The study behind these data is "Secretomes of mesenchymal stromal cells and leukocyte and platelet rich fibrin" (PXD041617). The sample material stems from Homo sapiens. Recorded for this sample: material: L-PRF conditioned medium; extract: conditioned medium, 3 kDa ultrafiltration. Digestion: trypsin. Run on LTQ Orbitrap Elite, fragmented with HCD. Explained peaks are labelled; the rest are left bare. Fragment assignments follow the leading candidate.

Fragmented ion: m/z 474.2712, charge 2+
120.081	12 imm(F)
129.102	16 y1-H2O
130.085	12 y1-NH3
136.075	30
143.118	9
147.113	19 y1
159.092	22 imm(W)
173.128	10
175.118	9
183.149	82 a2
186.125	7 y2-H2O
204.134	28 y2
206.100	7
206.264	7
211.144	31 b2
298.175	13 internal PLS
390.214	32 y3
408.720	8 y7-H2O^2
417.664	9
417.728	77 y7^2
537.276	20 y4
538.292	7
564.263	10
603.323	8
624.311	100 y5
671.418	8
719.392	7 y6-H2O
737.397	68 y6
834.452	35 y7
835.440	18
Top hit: LPLSFWGK
Assignment confidence: secure, 99%
Runners-up: nothing close
Calculated mass: 946.5276 Da | Mass error: +0.2 ppm | Bond coverage: 7 of 7 | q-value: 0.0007 | From protein: CD109 antigen (CD109, Q6YHK3) | Position in protein: 269-276 | Specificity: one end was not made by the enzyme | Order not shown by the fragments: none